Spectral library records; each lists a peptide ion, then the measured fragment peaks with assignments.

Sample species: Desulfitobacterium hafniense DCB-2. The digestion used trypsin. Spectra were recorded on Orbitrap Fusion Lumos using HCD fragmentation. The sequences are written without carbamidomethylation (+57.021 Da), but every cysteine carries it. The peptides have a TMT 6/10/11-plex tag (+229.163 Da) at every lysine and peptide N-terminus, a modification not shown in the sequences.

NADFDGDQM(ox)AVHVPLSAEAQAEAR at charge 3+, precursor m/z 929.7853
101.072|2 immonium Q
110.072|36 immonium H
120.082|3 immonium F
158.094|2 y1-NH3
164.120|2
173.057|2 int. DG
175.120|7 y1
183.151|4 int. PL-CO
201.089|2 int. AE
209.141|14 int. VH-CO
211.146|3 int. PL
230.172|5 intact tag
237.137|8 int. VH
244.095|2 int. DQ
246.158|12 y2
263.105|3 int. DF
288.085|4 int. DGD
298.179|4 int. PLS
301.117|3 int. GDQ
308.174|2 int. AVH
344.216|7 b1
351.206|2
369.216|3 int. PLSA
396.694|3
415.254|6 b2
482.719|4
498.260|6 int. PLSAE
530.282|30 b3
569.298|4 int. PLSAEA
579.262|3
588.267|11
611.261|4
620.267|13
645.337|11 y6
659.323|2
677.352|14 b4
697.357|3
768.394|2
774.376|2 y7
792.379|27 b5
845.418|4 y8
849.401|10 b6
866.428|2
897.438|2
932.450|9 y9
946.418|3 b7-H2O
964.429|36 b7
981.456|3
1045.535|4 y10
1064.492|4 a8
1092.489|20 b8
1124.578|4 y11-H2O
1125.568|6 y11-NH3
1142.588|100 y11
1175.526|10 b9-CH4SO
1218.568|3
1239.524|4 b9
1241.657|14 y12
1246.563|16 b10-CH4SO
1310.562|8 b10
1317.637|4
1345.632|9 b11-CH4SO
1378.716|10 y13
1409.631|5 b11
How sure: 0.99

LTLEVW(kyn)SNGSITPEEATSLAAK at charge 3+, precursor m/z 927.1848
146.061|6
173.130|4
174.056|6
178.252|8
191.083|4
199.109|18 int. TP
202.084|3 int. SN
215.141|5 int. TL
224.068|3
227.104|25 int. PE
230.172|30 intact tag
241.095|5 int. SNG-H2O
259.106|3 int. SNG
302.174|3 int. SIT
311.101|3
315.262|6 a1
328.153|6 int. TPE
330.132|4 int. EEA
343.257|14 b1
356.148|24 int. PEE
376.279|32 y1
400.280|3
427.186|12 int. PEEA
444.306|21 b2
447.317|44 y2
457.197|4 int. TPEE
510.224|6
518.355|52 y3
528.234|5 int. PEEAT
529.396|5 a3
539.380|3 b3-H2O
557.391|23 b3
597.256|3
631.439|21 y4
658.439|12 a4
686.435|100 b4
718.472|26 y5
757.508|8 a5
767.493|3 b5-H2O
784.515|4
785.503|59 b5
802.530|44
819.520|24 y6
890.558|14 y7
975.579|28 b6
1001.591|3 y8-H2O
1019.601|9 y8
1044.601|5 b7-H2O
1062.611|12 b7
1148.647|6 y9
1158.643|3 b8-H2O
1176.654|6 b8
1227.687|5 y10-H2O
1233.676|8 b9
1245.697|30 y10
1285.676|3
1292.714|4 a10
1302.700|13 b10-H2O
1320.708|13 b10
1346.745|7 y11
1405.799|3 a11
1415.783|3 b11-H2O
1433.793|4 b11
1534.840|3 b12
How sure: 0.90

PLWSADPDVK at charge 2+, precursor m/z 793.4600
159.093|3 immonium W
173.151|4
175.158|4
176.161|4
186.154|4
188.161|9
202.084|2
213.089|4 int. DP
229.169|2
230.172|74 intact tag
230.179|4
326.242|2
327.226|4 b1
328.117|2 int. DPD
358.232|2
376.279|26 y1
386.218|2
412.316|27 a2
415.254|4
440.311|42 b2
458.265|2
460.187|2 int. WSAD
475.349|58 y2
500.344|4
528.339|12
529.303|3
530.302|3
570.340|2
573.350|2 y3-NH3
582.402|2
590.377|4 y3
598.397|15 a3
626.393|20 b3
627.408|17
669.421|2 y4-H2O
671.370|2
685.429|5 a4
687.430|100 y4
695.415|3 b4-H2O
713.425|16 b4
740.494|7
756.467|4 a5
766.452|3 b5-H2O
784.461|10 b5
802.459|7 y5
827.505|4
855.521|8
870.468|2
873.496|5 y6
899.491|69 b6
912.544|5
960.529|11 y7
998.592|3
1025.586|2
1026.587|12
1111.572|19 b8
1146.609|7 y8
1210.640|3 b9
1259.694|2 y9
1356.747|4
1410.767|2
1427.787|6
1428.785|8
1431.792|4
How sure: 0.99